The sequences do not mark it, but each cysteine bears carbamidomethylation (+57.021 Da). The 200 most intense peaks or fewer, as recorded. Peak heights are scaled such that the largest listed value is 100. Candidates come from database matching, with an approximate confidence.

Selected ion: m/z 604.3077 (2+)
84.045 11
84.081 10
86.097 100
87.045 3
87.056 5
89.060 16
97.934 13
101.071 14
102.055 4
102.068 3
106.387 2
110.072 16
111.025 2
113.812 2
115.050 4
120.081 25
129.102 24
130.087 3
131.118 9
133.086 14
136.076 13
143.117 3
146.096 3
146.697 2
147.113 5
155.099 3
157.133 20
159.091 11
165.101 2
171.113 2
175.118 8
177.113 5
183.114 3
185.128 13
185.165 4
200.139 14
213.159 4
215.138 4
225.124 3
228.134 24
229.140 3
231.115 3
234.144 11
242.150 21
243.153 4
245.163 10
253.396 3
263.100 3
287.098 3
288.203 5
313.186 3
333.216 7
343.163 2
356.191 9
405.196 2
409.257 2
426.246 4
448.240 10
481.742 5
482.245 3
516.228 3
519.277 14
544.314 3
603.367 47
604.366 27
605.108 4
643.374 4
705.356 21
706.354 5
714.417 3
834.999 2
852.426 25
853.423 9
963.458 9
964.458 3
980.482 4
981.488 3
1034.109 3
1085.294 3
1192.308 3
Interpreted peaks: 147.113 -> y1+ +K, 234.144 -> y2+ +S, 333.216 -> y3+ +V, 448.240 -> y4+ +D, 519.277 -> y5+ +A, 705.356 -> y6+ +W, 852.426 -> y7+ +F, 980.482 -> y8+ +Q, 115.050 -> b1+ +[Carbamyl]-A, 228.134 -> b2+ +L, 356.191 -> b3+ +Q, 129.102 -> y1-H2O+, 130.087 -> y1-NH3+, 963.458 -> y8-NH3+, 481.742 -> y8-H2O++, 87.056 -> a1+, 200.139 -> a2+, 242.150 -> int. LQ, 84.045 -> Q-NH3 immonium, 84.081 -> K-NH3 immonium, 86.097 -> L/I immonium, 101.071 -> Q immonium, 120.081 -> F immonium, 159.091 -> W immonium, 229.140 -> b2+ M+1, 243.153 -> int. LQ M+1, 482.245 -> y8-H2O++ M+1, 706.354 -> y6+ M+1, 853.423 -> y7+ M+1, 964.458 -> y8-NH3+ M+1, 981.488 -> y8+ M+1
What it could be:
1) [Carbamyl]-ALQFWADVSK	strong
PTMs: carbamylation on the N-terminus
Molecular formula: C56H82N14O16
Calculated mass: 1206.6033 Da
Explained intensity: 57%
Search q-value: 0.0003
Neutral mass: 1206.601 Da

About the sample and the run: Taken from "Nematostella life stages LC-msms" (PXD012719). The sample material stems from Nematostella vectensis. Digest: trypsin. The mass spectrometer used was Q Exactive, with HCD as the fragmentation method.